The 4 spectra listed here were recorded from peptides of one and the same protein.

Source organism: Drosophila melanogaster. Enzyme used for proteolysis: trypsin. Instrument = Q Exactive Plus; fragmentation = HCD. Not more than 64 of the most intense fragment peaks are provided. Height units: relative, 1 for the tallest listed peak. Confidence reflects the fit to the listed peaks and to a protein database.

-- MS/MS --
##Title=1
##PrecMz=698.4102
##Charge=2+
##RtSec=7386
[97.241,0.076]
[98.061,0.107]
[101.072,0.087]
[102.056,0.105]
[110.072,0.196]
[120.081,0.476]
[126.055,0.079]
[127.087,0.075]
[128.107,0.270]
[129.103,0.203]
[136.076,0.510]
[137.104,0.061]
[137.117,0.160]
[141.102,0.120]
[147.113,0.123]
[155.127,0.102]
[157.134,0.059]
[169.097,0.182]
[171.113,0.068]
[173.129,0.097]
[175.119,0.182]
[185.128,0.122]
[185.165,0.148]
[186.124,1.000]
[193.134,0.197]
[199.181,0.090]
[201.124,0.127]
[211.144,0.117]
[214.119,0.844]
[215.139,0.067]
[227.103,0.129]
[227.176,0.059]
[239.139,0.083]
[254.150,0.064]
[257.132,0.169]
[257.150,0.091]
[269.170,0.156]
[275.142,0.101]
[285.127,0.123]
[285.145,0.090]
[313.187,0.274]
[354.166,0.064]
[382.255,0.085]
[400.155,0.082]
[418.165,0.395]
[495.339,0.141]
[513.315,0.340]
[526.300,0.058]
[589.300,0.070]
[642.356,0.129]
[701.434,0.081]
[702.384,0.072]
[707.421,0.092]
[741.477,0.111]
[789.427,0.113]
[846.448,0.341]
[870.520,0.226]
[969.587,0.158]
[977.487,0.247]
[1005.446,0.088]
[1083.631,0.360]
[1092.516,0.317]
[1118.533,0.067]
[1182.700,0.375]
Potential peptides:
* NVVNVEFVLINK[Label:13C(6)15N(2)] (prob. 99%)
Annotated peaks:
immonium E 102.06
immonium F 120.08
y1-H2O 137.12
y1 155.13
a2 186.12
b2 214.12
y2 269.17
b3 313.19
y3 382.26
y4 495.34
b5 526.30
y6 741.48
y7 870.52
y8 969.59
y9 1083.63
y10 1182.70

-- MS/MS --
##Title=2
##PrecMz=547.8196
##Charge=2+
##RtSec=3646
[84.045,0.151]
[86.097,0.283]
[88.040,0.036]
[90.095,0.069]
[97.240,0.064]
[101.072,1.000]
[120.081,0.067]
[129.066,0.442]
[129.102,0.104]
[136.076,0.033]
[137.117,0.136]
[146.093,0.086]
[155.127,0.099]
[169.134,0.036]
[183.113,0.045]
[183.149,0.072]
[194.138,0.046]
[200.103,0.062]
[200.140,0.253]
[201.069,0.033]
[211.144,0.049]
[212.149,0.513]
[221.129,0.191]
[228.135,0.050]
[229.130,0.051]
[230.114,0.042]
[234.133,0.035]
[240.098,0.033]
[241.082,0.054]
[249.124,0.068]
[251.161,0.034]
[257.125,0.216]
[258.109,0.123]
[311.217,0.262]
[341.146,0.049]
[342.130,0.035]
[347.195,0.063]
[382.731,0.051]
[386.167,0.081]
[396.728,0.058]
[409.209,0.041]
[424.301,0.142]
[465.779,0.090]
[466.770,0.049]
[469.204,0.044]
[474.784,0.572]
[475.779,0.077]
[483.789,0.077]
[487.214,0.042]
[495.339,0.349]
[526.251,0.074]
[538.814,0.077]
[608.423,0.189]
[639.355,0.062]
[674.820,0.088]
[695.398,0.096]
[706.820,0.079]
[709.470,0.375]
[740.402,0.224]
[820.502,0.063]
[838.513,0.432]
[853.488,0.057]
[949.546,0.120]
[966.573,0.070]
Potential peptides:
* GAQETIALVGK[Label:13C(6)15N(2)] (prob. 99%)
Annotated peaks:
immonium E-H2O 84.05
immonium L/I 86.10
a2 101.07
b2 129.07
y1-H2O 137.12
y1 155.13
y2-H2O 194.14
internal-AQ 200.10
y2 212.15
a3 229.13
internal-QE-CO 230.11
b3-NH3 240.10
b3 257.13
internal-QE 258.11
y3 311.22
b4 386.17
y4 424.30
b5-H2O 469.20
y9-H2O 2+ 474.78
y9 2+ 483.79
b5 487.21
y5 495.34
precursor-H2O 2+ 538.81
y6 608.42
y7 709.47
y8-H2O 820.50
y8 838.51
y9-NH3 949.55
y9 966.57

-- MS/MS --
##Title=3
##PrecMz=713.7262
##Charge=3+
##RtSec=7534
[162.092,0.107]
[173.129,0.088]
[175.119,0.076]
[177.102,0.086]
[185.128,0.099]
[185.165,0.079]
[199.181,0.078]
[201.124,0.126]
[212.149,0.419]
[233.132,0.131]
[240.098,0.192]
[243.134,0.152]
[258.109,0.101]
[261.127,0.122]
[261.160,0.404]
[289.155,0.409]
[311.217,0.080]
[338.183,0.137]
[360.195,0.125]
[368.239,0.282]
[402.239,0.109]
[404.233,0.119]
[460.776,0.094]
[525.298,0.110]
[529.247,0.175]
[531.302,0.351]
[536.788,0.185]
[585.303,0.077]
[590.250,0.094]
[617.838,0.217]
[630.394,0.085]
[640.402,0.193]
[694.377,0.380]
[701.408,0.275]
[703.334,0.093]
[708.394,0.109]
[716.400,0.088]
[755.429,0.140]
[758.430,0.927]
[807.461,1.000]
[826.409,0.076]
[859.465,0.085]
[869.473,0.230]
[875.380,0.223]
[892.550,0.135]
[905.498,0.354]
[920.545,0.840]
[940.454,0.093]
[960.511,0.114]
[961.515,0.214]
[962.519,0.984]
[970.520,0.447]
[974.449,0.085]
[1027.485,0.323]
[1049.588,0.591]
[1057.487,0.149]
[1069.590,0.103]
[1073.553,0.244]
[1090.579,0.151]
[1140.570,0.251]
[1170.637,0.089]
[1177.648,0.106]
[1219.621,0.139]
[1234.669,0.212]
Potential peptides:
* VIR[Label:13C(6)15N(4)]GEELLEQGFGGIYGVGK[Label:13C(6)15N(2)] (prob. 99%)
Annotated peaks:
a2 185.17
y2 212.15
internal-EQ-H2O 240.10
internal-EL 243.13
internal-EQ 258.11
y3 311.22
y4 368.24
b7 2+ 404.23
b8 2+ 460.78
b9 2+ 525.30
y5 531.30
b11 2+ 617.84
b6 694.38
y7 701.41
y8 758.43
b7 807.46
a8 892.55
y9 905.50
b8 920.55
y10 962.52
b9 1049.59
y11-NH3 1073.55
y11 1090.58
b10 1177.65
y12 1219.62
b11 1234.67

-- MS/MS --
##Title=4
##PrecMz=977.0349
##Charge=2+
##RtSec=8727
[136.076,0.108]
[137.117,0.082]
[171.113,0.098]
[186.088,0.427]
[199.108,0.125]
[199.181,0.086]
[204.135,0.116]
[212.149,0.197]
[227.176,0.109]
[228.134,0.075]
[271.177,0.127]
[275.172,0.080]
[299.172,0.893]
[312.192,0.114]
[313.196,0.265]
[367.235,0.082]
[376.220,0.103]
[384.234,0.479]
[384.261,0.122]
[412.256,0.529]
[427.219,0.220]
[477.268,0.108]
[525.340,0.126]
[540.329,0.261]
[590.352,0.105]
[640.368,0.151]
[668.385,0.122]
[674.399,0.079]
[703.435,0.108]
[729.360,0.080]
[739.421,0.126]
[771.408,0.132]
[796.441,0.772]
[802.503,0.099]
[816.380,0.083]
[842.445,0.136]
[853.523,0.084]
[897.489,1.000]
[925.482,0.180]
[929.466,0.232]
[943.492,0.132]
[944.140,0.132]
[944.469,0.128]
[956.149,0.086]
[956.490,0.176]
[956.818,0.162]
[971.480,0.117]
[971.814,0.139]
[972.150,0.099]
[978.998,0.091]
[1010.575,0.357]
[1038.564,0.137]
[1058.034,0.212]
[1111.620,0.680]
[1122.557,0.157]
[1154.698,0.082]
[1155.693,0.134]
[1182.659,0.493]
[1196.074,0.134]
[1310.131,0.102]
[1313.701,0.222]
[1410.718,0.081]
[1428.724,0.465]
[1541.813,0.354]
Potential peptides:
* ANIILDMATLTGAQGVATGK[Label:13C(6)15N(2)] (prob. 99%)
Annotated peaks:
y1-H2O 137.12
internal-VA 171.11
b2 186.09
internal-II-CO 199.18
y2 212.15
internal-II 227.18
internal-NI 228.13
a3 271.18
b3 299.17
y3 313.20
y4 384.23
a4 384.26
b4 412.26
b5 525.34
y6 540.33
b6 640.37
y7 668.39
y8 739.42
b7 771.41
y9 796.44
b8 842.45
y10 897.49
b9-H2O 925.48
b9 943.49
y11 1010.58
b10-H2O 1038.56
y12 1111.62
y13 1182.66
y14 1313.70
y15-H2O 1410.72
y15 1428.72
y16 1541.81

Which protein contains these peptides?
Granny smith, isoform F (grsm, A0A0C4FEI8).

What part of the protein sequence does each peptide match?
NVVNVEFVLINK (284-295), VIRGEELLEQGFGGIYGVGK (355-374), GAQETIALVGK (391-401), ANIILDMATLTGAQGVATGK (503-522).

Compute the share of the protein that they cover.
Residue count: 63 covered of 655 total (10%).